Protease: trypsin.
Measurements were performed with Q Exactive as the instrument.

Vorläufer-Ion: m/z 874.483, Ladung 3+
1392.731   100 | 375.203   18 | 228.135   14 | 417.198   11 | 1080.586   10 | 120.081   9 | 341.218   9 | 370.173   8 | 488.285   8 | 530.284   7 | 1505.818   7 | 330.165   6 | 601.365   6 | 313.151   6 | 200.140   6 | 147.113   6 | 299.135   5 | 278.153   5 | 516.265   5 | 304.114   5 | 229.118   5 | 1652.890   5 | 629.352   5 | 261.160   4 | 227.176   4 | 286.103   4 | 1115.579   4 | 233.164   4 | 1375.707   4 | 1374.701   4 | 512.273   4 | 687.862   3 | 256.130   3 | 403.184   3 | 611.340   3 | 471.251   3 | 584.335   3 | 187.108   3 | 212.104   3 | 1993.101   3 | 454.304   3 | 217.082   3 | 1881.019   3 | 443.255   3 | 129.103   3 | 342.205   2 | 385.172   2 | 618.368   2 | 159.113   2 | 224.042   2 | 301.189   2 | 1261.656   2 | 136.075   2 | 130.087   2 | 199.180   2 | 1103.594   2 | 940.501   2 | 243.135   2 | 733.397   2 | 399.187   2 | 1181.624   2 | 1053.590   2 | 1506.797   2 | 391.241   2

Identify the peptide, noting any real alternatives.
{"VSSELLINIFIPNTPLHDGAVIMK": "99%"}

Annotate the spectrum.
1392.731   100 [y13+] | 375.203   18 [internal-NIF] | 228.135   14 [internal-IN] | 417.198   11 [internal-SSEL] | 1080.586   10 [y10+] | 120.081   9 [imm(F)] | 341.218   9 [internal-LIN] | 370.173   8 [?] | 488.285   8 [internal-INIF] | 530.284   7 [?] | 1505.818   7 [y14+] | 330.165   6 [internal-SEL] | 601.365   6 [?] | 313.151   6 [internal-PNT] | 200.140   6 [internal-IN-CO] | 147.113   6 [y1+] | 299.135   5 [?] | 278.153   5 [y2+] | 516.265   5 [b5+] | 304.114   5 [internal-SSE] | 229.118   5 [?] | 1652.890   5 [y15+] | 629.352   5 [b6+] | 261.160   4 [internal-IF] | 227.176   4 [internal-LL] | 286.103   4 [internal-SSE-H2O] | 1115.579   4 [?] | 233.164   4 [internal-IF-CO] | 1375.707   4 [y13-NH3+] | 1374.701   4 [y13-H2O+] | 512.273   4 [?] | 687.862   3 [y13-H2O++] | 256.130   3 [b3-H2O+] | 403.184   3 [b4+] | 611.340   3 [b6-H2O+] | 471.251   3 [?] | 584.335   3 [?] | 187.108   3 [b2+] | 212.104   3 [internal-PN] | 1993.101   3 [y18+] | 454.304   3 [internal-LLIN] | 217.082   3 [internal-SE] | 1881.019   3 [?] | 443.255   3 [?] | 129.103   3 [y1-H2O+] | 342.205   2 [?] | 385.172   2 [b4-H2O+] | 618.368   2 [y6+] | 159.113   2 [a2+] | 224.042   2 [?] | 301.189   2 [?] | 1261.656   2 [?] | 136.075   2 [?] | 130.087   2 [y1-NH3+] | 199.180   2 [internal-LL-CO] | 1103.594   2 [?] | 940.501   2 [y17++] | 243.135   2 [internal-EL] | 733.397   2 [y7+] | 399.187   2 [?] | 1181.624   2 [y11+] | 1053.590   2 [y19++] | 1506.797   2 [?] | 391.241   2 [y3+]

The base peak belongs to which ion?
At m/z 1392.731 the ion is y13+, which denotes the last 13 residues (PNTPLHDGAVIMK), charge 1+.

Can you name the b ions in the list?
b2, b4, b5 and b6.

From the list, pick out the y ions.
y1, y2, y3, y6, y7, y10, y11, y13, y14, y15, y17, y18 and y19.